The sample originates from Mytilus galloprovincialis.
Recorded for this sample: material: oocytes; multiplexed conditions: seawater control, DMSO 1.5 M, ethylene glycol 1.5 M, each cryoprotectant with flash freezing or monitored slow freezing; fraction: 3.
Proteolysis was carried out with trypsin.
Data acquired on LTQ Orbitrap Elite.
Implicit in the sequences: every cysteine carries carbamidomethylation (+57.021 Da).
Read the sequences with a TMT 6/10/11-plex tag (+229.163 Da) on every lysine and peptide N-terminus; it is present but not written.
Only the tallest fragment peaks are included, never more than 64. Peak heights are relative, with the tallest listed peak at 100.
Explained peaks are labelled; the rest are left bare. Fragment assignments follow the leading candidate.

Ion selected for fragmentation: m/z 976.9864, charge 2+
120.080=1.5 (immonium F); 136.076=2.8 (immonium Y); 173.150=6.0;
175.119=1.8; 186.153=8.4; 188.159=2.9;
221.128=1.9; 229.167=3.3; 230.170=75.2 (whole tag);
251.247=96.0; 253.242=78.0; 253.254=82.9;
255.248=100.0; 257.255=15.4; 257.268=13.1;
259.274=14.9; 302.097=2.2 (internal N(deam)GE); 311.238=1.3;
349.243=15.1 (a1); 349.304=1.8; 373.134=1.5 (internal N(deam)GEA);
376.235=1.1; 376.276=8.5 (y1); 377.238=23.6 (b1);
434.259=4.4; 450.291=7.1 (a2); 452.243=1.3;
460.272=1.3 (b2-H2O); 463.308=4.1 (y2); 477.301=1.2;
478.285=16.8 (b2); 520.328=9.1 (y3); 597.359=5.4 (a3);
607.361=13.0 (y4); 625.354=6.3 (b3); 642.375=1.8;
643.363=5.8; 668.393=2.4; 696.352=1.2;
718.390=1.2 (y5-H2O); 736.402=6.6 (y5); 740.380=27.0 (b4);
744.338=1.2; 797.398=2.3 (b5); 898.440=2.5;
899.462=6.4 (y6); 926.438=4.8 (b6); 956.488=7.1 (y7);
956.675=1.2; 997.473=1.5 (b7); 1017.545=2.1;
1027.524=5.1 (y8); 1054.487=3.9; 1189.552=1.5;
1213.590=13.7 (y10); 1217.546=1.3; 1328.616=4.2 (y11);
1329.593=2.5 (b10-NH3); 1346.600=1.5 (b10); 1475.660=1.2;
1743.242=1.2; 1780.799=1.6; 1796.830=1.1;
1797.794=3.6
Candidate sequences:
1. FTFN(deam)GEAGYESGSK (99%)
Mods: deamidation on N4
Molecular formula: C82[13C]8H131N17[15N]2O29
Theoretical neutral mass: 1951.9569 Da
Matched intensity: 37%
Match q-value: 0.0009
Protein match: Uncharacterized protein (MGAL_10B007857, A0A8B6DKJ4)
Species: Mytilus galloprovincialis
Precursor neutral mass: 1951.958 Da